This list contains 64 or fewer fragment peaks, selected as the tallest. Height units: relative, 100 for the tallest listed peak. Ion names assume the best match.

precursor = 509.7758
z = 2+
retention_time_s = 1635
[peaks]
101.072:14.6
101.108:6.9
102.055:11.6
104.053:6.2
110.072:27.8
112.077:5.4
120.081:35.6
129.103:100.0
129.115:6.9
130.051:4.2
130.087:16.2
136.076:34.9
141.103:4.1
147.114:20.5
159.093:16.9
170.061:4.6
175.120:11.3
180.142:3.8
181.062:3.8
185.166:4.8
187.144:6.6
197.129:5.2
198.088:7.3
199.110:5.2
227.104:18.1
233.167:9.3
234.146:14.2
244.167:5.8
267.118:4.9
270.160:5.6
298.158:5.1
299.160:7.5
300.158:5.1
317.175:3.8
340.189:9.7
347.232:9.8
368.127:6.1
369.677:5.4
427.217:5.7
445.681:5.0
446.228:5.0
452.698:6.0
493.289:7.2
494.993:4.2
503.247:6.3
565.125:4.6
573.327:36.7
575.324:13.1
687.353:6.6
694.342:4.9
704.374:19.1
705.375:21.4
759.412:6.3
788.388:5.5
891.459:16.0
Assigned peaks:
y1 +K 147.11
y2 +S 234.15
y3 +L 347.23
y5 +PE 573.33
y6 +M 704.37
b3 +KWM 446.23
y1-H2O 129.10
y1-NH3 130.09
y6-NH3 687.35
b2-NH3 298.16
a1 101.11
internal-PEL 340.19
imm. E 102.06
imm. M 104.05
imm. W 159.09
Candidate: KWMPELSK (confidence 0.99)
Modifications: none
Monoisotopic mass: 1017.5317 Da
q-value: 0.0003
From protein: External NADH-ubiquinone oxidoreductase 1, mitochondrial (NDE1, P40215)
Residues: 303-310
Observed mass: 1017.537 Da

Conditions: This one is from Saccharomyces cerevisiae. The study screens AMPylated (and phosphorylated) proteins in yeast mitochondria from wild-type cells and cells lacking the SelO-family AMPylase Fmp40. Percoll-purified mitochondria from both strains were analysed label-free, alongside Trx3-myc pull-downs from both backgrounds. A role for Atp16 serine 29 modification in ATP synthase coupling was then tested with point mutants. Conditions of this sample: material: mitochondria; genotype: fmp40 deletion; method: Orbitrap Exploris 480, DDA positive mode. Proteolysis was carried out with trypsin. Fragmentation was done with HCD.